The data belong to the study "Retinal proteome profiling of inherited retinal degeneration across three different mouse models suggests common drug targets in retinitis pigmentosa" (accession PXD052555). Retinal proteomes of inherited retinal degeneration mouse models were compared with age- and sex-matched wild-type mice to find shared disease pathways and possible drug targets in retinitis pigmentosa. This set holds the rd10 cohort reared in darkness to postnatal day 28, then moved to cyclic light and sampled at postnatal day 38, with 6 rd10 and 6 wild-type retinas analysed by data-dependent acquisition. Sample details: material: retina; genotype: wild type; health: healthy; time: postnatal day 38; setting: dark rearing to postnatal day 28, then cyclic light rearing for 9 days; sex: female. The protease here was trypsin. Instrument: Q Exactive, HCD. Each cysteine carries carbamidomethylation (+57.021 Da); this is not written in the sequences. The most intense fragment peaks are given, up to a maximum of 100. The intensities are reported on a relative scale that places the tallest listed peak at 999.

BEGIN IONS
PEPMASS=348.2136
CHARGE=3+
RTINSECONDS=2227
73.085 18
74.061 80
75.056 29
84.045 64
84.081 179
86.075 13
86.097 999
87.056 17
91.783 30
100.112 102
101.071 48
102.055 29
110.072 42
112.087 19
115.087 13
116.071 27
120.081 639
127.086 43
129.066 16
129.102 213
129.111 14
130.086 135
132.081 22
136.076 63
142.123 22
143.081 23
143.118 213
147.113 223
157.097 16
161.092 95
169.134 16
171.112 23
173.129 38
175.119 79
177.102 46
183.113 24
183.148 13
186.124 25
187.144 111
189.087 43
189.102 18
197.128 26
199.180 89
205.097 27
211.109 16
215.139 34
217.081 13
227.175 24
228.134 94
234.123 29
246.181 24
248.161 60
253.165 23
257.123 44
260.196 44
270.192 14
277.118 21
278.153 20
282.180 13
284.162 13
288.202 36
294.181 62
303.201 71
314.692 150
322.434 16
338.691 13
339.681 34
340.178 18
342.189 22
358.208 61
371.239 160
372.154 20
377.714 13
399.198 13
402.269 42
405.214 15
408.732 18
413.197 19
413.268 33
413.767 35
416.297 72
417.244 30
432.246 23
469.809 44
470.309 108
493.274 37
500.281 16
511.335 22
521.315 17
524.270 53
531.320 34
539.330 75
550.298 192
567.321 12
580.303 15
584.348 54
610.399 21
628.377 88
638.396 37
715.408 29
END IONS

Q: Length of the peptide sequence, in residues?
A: Residues: 9.

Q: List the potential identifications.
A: ILTSPDLRK
Posterior probability: 0.98

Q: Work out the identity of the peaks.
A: y1^2 74.06; imm K-NH3 84.08; imm L/I 86.10; imm R-NH3 112.09; y1-H2O 129.10; y1-NH3 130.09; y1 147.11; a2 199.18; b2 227.18; y5^2 314.69; y6^2 358.21; y7^2 408.73; y3 416.30; y4 531.32; y5 628.38; y6 715.41

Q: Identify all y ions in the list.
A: y1, y3, y4, y5, y6 and y7.